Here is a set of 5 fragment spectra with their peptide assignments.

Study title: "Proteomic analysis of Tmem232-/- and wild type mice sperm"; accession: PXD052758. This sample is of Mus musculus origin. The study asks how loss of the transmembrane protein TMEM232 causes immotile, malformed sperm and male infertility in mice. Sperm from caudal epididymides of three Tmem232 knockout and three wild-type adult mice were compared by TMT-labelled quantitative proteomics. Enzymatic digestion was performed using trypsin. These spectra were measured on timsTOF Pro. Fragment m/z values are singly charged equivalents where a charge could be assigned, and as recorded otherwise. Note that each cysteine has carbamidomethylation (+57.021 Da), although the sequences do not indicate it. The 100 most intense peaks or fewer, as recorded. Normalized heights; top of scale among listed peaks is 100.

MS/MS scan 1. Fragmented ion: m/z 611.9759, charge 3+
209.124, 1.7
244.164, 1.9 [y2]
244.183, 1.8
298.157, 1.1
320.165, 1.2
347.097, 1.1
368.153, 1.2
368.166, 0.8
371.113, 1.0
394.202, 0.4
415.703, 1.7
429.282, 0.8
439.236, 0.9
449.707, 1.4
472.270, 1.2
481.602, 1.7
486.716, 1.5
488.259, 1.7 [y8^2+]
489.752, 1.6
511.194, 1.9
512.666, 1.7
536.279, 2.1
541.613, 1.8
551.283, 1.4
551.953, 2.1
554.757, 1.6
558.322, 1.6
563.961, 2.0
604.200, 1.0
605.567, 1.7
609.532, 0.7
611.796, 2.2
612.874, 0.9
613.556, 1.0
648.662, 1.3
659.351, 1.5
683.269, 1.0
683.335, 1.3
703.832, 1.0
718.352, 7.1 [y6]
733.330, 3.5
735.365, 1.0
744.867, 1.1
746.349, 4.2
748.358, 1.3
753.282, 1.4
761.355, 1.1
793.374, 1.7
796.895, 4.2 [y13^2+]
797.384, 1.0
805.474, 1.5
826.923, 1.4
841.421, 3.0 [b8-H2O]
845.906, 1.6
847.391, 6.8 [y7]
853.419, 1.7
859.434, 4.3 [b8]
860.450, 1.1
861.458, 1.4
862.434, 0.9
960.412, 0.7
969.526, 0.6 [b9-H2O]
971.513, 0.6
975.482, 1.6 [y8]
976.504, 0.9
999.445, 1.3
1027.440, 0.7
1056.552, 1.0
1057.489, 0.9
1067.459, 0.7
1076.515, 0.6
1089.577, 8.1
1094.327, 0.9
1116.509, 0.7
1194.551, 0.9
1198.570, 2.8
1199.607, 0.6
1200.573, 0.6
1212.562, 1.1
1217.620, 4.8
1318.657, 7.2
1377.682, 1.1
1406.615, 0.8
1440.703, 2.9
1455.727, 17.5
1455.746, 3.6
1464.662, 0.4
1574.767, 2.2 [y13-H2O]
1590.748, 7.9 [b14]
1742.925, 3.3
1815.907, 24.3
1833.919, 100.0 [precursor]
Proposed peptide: AVANKLM(ox)DKENVCTPK, probability 0.90

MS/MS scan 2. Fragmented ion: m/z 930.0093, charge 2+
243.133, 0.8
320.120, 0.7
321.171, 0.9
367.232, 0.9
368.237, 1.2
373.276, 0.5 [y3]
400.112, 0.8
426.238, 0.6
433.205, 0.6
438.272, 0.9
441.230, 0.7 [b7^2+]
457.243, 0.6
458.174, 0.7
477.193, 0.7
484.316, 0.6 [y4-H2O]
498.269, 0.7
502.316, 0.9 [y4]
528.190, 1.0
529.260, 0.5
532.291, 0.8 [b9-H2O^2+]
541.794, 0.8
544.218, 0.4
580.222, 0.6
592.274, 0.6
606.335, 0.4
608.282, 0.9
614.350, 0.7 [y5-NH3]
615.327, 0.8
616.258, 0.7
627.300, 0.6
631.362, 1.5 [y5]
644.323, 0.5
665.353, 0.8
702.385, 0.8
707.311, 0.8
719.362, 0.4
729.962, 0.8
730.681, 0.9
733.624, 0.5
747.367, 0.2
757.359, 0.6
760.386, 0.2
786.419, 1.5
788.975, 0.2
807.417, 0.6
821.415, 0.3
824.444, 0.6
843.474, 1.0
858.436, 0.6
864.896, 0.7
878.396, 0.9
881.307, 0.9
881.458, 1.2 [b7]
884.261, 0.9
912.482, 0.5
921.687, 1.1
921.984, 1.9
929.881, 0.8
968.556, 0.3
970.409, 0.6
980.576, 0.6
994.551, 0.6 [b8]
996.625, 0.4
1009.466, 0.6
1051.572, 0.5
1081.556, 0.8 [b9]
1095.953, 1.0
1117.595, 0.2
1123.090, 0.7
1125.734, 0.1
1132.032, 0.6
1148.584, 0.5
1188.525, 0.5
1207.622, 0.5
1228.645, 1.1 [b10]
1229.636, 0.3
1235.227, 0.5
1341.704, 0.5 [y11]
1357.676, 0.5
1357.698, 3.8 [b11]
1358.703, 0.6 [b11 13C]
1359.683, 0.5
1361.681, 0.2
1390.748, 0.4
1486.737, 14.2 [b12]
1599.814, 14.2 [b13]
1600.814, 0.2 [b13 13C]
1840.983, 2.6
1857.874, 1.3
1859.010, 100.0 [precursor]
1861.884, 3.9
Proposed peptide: VVYRPEHISFEELLK, probability 0.90

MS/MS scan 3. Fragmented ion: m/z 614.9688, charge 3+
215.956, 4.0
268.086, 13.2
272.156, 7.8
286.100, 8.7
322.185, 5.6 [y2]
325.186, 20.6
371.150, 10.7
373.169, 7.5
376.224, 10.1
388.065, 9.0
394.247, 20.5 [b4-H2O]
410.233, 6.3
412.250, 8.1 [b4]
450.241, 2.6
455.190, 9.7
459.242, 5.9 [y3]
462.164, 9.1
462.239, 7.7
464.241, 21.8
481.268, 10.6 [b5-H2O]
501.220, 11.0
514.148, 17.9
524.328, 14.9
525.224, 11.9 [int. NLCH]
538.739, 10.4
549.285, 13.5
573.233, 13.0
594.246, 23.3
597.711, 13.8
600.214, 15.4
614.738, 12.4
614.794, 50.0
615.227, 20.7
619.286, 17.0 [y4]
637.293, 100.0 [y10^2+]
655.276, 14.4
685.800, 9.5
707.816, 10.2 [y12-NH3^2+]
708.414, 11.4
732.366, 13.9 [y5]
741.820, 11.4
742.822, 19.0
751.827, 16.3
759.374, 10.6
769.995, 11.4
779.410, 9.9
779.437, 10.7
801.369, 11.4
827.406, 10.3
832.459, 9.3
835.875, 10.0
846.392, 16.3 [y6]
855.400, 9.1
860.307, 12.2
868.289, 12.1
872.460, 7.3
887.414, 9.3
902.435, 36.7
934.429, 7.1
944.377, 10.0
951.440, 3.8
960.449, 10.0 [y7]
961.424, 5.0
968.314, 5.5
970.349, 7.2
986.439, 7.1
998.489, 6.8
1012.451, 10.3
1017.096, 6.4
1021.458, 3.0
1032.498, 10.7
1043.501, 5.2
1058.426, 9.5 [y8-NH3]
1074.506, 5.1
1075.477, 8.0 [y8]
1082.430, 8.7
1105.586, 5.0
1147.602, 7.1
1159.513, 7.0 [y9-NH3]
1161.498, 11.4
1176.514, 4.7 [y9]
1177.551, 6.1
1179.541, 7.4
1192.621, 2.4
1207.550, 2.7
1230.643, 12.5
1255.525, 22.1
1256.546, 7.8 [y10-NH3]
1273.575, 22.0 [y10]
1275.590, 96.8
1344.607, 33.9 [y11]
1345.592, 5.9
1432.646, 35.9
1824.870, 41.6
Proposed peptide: QVLASAPTDNNLCHFR, probability 0.99

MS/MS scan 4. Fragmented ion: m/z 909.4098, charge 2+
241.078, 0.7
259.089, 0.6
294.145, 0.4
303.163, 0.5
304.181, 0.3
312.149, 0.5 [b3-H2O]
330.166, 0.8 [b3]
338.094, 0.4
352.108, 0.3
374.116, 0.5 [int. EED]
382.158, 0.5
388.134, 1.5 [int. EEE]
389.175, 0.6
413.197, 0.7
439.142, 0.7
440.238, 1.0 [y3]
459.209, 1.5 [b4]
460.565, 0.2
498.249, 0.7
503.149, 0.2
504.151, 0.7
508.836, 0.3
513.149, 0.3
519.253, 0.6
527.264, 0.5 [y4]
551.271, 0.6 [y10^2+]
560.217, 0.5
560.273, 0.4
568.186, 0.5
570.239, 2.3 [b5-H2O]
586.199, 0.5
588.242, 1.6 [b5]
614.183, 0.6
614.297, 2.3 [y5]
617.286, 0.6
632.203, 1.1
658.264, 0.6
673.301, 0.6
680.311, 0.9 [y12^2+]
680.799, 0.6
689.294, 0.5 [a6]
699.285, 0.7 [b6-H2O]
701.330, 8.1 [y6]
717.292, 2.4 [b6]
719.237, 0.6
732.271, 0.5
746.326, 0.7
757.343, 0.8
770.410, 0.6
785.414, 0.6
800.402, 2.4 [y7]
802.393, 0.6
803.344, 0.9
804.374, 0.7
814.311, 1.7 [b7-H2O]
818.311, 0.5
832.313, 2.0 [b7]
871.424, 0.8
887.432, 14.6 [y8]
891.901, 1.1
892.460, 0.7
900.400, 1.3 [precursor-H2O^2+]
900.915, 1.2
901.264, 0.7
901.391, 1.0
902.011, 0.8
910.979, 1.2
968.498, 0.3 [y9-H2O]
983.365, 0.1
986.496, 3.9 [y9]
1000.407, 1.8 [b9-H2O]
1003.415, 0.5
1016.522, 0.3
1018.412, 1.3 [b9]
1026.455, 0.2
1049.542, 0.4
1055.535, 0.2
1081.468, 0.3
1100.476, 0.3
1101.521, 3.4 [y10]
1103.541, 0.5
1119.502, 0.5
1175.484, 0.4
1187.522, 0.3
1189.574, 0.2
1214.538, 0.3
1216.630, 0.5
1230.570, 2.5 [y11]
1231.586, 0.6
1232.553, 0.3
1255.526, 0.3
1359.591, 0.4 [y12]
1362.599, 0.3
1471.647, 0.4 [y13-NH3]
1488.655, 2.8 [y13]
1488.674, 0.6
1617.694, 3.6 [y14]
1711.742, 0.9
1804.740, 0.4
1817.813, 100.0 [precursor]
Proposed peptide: SIEEEEDVSVSSSHQR, probability 0.99

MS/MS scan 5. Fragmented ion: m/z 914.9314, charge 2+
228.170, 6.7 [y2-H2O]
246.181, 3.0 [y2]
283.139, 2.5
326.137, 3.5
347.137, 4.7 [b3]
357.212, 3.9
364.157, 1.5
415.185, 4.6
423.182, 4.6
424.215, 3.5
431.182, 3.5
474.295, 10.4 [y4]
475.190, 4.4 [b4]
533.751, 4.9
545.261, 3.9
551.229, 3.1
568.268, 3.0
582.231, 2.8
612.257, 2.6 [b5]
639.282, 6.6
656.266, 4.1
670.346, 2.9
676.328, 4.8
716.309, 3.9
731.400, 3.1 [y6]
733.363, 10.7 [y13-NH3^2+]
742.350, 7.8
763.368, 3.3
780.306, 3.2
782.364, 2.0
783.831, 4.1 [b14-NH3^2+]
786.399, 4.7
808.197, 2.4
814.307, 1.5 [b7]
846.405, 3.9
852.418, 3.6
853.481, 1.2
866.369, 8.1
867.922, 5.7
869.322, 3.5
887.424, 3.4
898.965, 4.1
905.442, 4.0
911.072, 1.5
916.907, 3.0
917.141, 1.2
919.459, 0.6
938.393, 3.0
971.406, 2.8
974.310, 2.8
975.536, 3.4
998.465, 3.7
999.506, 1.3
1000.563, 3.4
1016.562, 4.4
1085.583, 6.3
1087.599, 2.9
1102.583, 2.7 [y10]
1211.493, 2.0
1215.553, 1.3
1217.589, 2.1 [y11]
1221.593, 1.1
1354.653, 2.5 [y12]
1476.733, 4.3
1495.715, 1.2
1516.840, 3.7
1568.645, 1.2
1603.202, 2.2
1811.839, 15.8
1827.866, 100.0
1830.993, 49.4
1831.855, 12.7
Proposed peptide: CSVQHDSNAVQELDVK, probability 0.90